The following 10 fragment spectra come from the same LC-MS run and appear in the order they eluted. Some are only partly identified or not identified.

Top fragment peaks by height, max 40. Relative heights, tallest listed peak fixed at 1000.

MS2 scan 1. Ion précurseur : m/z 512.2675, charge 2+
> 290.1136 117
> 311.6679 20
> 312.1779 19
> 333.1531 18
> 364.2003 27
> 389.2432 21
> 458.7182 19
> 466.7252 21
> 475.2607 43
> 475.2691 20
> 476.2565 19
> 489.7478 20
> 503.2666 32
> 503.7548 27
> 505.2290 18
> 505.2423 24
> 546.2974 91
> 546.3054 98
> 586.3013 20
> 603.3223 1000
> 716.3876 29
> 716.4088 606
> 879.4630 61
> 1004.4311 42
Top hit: GSYLGAQTAR 99%
Precursor error: +5.8 ppm | Specificity: one end was not made by the enzyme
Assignments:
b3-H2O: 290.1136
y4: 475.2607
p-H2O++: 503.2666
p-NH3++: 503.7548
y5: 546.2974
y6-NH3: 586.3013
y6: 603.3223
y7: 716.4088
y8: 879.4630

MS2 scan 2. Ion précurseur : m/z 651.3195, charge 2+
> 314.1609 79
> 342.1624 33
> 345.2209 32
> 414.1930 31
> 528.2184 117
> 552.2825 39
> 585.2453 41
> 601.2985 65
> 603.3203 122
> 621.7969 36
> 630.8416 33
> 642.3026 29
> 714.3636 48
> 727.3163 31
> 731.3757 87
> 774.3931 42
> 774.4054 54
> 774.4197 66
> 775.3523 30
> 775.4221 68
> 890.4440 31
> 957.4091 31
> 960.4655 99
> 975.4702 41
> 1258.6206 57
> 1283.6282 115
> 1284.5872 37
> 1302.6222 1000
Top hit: H[Carbamidomethyl]FADGAATELGR 30% / [Carbamidomethyl]-HFADGAATELGR 10%
The fragments leave the site open.
Assignments, taking the likeliest candidate:
a2: 314.1609
b2: 342.1624
y3: 345.2209
b4: 528.2184
b5: 585.2453
p-H2O++: 642.3026
b7: 727.3163
y8: 774.4054
b9: 957.4091
y10: 960.4655

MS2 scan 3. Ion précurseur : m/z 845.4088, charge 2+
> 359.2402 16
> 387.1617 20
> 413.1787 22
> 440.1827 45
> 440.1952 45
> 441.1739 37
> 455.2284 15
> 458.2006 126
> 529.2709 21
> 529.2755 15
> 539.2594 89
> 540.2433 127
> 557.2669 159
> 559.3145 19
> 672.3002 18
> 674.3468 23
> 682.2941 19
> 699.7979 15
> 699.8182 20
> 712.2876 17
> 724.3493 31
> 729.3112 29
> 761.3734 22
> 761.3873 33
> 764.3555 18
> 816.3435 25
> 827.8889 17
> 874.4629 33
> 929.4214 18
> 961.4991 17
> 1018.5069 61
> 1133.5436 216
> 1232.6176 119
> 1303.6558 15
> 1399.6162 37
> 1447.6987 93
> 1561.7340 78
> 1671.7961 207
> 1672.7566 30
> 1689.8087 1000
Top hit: GANSGAVDGSLSDEAALR 99%
Precursor error: +3.8 ppm | Specificity: one end was not made by the enzyme
Assignments:
y3: 359.2402
b5: 387.1617
b6-H2O: 440.1827
b6-NH3: 441.1739
b6: 458.2006
a7: 529.2709
b7-H2O: 539.2594
b7-NH3: 540.2433
b7: 557.2669
y5: 559.3145
b8: 672.3002
y6: 674.3468
b9-NH3: 712.2876
y15++: 724.3493
b9: 729.3112
y7: 761.3734
b10: 816.3435
y8: 874.4629
b11: 929.4214
y9: 961.4991
y10: 1018.5069
y11: 1133.5436
y12: 1232.6176
y13: 1303.6558
y15: 1447.6987
y16: 1561.7340
p: 1689.8087

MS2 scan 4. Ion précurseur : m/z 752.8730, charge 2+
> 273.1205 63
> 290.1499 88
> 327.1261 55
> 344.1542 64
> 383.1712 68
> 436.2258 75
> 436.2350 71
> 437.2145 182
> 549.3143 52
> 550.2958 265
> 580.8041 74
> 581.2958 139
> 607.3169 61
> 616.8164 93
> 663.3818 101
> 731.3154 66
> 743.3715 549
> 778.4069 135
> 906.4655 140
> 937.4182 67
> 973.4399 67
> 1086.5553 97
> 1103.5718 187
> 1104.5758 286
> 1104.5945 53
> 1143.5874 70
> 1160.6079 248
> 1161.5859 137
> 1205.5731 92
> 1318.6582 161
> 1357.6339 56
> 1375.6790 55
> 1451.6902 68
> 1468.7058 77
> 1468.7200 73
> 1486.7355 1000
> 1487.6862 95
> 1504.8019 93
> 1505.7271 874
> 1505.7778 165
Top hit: QGSAGPTQDILFS[Formyl]R 85%
Precursor error: -0.2 ppm
Assignments:
b3: 273.1205
y2: 290.1499
b4-NH3: 327.1261
b4: 344.1542
b5-H2O: 383.1712
y3: 437.2145
y4: 550.2958
y10++: 581.2958
y11++: 616.8164
y5: 663.3818
y6: 778.4069
y7: 906.4655
y9-H2O: 1086.5553
y9: 1104.5758
y10-H2O: 1143.5874
y10: 1161.5859

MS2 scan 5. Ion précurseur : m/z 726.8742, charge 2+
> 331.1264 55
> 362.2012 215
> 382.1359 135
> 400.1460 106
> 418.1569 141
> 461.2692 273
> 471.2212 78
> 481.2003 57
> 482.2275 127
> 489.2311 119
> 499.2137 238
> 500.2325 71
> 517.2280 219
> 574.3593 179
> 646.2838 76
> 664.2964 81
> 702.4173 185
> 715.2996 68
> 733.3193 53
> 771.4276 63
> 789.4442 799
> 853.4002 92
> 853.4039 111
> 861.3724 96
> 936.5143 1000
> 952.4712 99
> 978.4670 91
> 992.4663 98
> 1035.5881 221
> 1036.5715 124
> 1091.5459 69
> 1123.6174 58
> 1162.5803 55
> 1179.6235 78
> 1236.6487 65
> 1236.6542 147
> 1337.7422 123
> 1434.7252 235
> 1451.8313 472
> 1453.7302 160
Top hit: TDGGSVFSQLVQSK 99%
Precursor error: +5.7 ppm | Specificity: one end was not made by the enzyme
Assignments:
b4: 331.1264
y3: 362.2012
b5-H2O: 400.1460
b5: 418.1569
y4: 461.2692
a6: 489.2311
b6-H2O: 499.2137
b6: 517.2280
y5: 574.3593
b7-H2O: 646.2838
b7: 664.2964
y6: 702.4173
b8-H2O: 733.3193
y7-H2O: 771.4276
y7: 789.4442
b9-H2O: 861.3724
y8: 936.5143
b10: 992.4663
y9: 1035.5881
b11: 1091.5459
y11: 1179.6235
y12: 1236.6542

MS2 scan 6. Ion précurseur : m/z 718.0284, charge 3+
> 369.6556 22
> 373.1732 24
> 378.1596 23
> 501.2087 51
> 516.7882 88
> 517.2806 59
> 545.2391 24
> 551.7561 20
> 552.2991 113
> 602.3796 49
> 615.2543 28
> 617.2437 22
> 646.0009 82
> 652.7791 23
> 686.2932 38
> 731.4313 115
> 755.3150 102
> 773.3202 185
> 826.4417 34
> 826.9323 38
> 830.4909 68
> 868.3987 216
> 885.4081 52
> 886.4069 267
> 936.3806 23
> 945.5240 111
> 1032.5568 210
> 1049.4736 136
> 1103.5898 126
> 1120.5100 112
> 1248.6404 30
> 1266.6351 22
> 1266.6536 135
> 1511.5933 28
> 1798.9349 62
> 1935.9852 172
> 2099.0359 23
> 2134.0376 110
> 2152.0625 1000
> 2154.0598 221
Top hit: TDHFNASLYASDVEDVLKK 99%
Precursor error: +6.9 ppm | Specificity: one end was not made by the enzyme
Assignments:
int(ASDV): 373.1732
b7-H2O++: 378.1596
b4: 501.2087
y9++: 516.7882
b10-H2O++: 551.7561
y10++: 552.2991
y5: 602.3796
b5: 615.2543
y17+++: 646.0009
b12-H2O++: 652.7791
b6: 686.2932
y6: 731.4313
b7-H2O: 755.3150
b7: 773.3202
y15++: 826.4417
y7: 830.4909
b8-H2O: 868.3987
b8: 886.4069
y8: 945.5240
y9: 1032.5568
b9: 1049.4736
y10: 1103.5898
b10: 1120.5100
y11-H2O: 1248.6404
y11: 1266.6536
y16: 1798.9349
y17: 1935.9852
p: 2152.0625

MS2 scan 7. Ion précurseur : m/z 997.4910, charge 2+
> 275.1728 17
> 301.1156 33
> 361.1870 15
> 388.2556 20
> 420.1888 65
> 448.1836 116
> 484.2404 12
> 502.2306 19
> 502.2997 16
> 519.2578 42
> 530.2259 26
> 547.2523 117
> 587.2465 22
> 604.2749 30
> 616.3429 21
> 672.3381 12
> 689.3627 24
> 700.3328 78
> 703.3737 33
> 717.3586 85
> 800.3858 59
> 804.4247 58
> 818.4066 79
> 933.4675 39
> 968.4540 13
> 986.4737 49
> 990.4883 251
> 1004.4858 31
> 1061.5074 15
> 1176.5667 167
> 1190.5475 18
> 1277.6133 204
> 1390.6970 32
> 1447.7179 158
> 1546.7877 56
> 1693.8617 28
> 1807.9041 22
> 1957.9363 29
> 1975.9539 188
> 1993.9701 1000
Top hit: ADNFVGLTWGETSNNIQK 99%
Precursor error: +6.7 ppm | Specificity: one end was not made by the enzyme
Assignments:
y2: 275.1728
b3: 301.1156
int(NFV): 361.1870
y3: 388.2556
a4: 420.1888
b4: 448.1836
y4: 502.2997
a5: 519.2578
b5-NH3: 530.2259
b5: 547.2523
b6-NH3: 587.2465
b6: 604.2749
y5: 616.3429
a7: 689.3627
b7-NH3: 700.3328
y6: 703.3737
b7: 717.3586
y7: 804.4247
b8: 818.4066
y8: 933.4675
b9-H2O: 986.4737
y9: 990.4883
b9: 1004.4858
b10: 1061.5074
y10: 1176.5667
b11: 1190.5475
y11: 1277.6133
y12: 1390.6970
y13: 1447.7179
y14: 1546.7877
y15: 1693.8617
y16: 1807.9041
p: 1993.9701

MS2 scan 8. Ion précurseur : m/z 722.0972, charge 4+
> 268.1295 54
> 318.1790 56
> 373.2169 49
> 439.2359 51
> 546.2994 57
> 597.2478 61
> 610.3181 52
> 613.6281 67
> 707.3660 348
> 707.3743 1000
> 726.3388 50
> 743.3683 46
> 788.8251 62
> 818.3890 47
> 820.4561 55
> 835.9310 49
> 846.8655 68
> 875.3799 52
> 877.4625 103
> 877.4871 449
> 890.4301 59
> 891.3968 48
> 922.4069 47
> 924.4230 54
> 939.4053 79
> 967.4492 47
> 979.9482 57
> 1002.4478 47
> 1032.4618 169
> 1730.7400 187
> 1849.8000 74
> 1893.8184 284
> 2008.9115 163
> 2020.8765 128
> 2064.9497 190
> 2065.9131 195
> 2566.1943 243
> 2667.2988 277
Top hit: FAVGDGTQDTFNLSSPAYIGLPTSGAFK and an aluminium ion in place of three protons (+23.958 Da), position not fixed by the fragments 40%
Assignments:
b3: 318.1790
y9++: 439.2359
y6: 610.3181
y7: 707.3743
y8: 820.4561
y9: 877.4871
b19: 2008.9115
b20: 2065.9131
y26: 2667.2988

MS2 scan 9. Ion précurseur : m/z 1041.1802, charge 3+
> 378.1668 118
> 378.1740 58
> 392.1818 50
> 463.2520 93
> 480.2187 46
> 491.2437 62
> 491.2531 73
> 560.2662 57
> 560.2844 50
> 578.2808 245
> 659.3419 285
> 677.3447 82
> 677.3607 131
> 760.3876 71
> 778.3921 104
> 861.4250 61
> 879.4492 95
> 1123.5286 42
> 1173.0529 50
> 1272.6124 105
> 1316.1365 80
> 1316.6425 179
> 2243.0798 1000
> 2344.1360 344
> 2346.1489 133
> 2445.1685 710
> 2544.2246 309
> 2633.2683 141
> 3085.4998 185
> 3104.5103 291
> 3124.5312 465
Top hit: VDYLSVTTPYGISVSDWIEQTYPK[Carbamidomethyl]M[Oxidation]R 30%
Assignments:
b3: 378.1668
int(DYL): 392.1818
a4: 463.2520
b4: 491.2531
b5-H2O: 560.2662
b5: 578.2808
b6-H2O: 659.3419
b6: 677.3447
b7-H2O: 760.3876
b7: 778.3921
b8-H2O: 861.4250
b8: 879.4492
y21++: 1272.6124
y22++: 1316.1365
y22++ 13C: 1316.6425
y18: 2243.0798
y19: 2344.1360
y20: 2445.1685
y21: 2544.2246

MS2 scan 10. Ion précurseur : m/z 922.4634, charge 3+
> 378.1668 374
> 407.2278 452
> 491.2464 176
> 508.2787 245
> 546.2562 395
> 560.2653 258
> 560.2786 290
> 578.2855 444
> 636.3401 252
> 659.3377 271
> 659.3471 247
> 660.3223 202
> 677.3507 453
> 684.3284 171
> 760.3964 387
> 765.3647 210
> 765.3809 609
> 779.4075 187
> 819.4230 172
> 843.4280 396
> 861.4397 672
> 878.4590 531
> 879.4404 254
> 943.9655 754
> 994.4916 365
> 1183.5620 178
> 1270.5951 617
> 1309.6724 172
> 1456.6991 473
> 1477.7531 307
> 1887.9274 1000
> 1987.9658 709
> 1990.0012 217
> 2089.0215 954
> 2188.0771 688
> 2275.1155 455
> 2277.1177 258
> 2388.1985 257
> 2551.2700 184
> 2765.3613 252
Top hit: VDYLSVTTPYGISVSDW[Trp->Kynurenin]IEQTYPK 90%
Precursor error: +7.2 ppm
Assignments:
b3: 378.1668
y3: 407.2278
b4: 491.2464
y4: 508.2787
b5-H2O: 560.2653
b5: 578.2855
y5: 636.3401
b6-H2O: 659.3377
b6: 677.3507
b7-H2O: 760.3964
y6: 765.3809
b8-H2O: 861.4397
y7: 878.4590
b8: 879.4404
y16++: 943.9655
y17++: 994.4916
y9: 1183.5620
y10: 1270.5951
b12: 1309.6724
y12: 1456.6991
b14-H2O: 1477.7531
b17: 1887.9274
y17: 1987.9658
y18: 2089.0215
y19: 2188.0771
y20: 2275.1155
y21: 2388.1985
y22: 2551.2700
p: 2765.3613

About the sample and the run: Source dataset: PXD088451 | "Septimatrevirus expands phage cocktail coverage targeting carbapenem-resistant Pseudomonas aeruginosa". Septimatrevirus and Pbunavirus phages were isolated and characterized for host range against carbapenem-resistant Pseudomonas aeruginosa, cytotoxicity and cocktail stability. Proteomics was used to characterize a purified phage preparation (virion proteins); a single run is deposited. The protein sample was treated with trypsin for digestion. MS instrument: timsTOF HT.